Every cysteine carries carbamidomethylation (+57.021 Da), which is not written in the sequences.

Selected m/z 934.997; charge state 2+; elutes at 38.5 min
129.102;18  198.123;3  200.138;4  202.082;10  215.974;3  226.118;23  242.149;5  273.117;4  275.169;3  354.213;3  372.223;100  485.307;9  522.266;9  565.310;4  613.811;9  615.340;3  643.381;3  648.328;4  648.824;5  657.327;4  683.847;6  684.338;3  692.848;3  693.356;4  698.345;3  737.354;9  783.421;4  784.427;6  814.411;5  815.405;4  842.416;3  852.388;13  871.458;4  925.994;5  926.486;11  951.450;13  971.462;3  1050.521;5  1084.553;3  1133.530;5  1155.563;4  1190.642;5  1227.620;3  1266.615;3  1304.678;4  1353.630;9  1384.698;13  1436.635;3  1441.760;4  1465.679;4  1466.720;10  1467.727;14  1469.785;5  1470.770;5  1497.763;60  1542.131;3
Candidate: KLGEHNYELAASALPQK
Reliability: 0.99
Modifications: none; Elemental formula: C83H133N23O26; Share of listed intensity explained: 67%; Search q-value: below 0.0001; Organism: Nasonia vitripennis; Neutral mass: 1867.979 Da; Stretches of unproven order: K1-L2, G3-E4, Q16-K17
Ion assignments: 129.10 = y1-H2O; 198.12 = internal PQ-CO; 226.12 = internal PQ; 275.17 = y2; 354.21 = y3-H2O; 372.22 = y3; 485.31 = y4; 565.31 = b5; 613.81 = b11++; 643.38 = y6; 648.33 = b12-H2O++; 648.82 = b12-NH3++; 657.33 = b12++; 683.85 = b13-H2O++; 684.34 = b13-NH3++; 692.85 = b13++; 693.36 = b13++ isotope; 814.41 = y15++; 842.42 = b7; 925.99 = parent-H2O++; 926.49 = parent-NH3++; 971.46 = b8; 1084.55 = b9; 1155.56 = b10; 1190.64 = y11; 1304.68 = y12; 1384.70 = b13; 1441.76 = y13; 1497.76 = b14

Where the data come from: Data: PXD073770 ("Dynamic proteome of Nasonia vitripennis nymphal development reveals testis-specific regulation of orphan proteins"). Sample organism: Nasonia vitripennis. The proteins had been digested by trypsin. The data come from Q Exactive HF.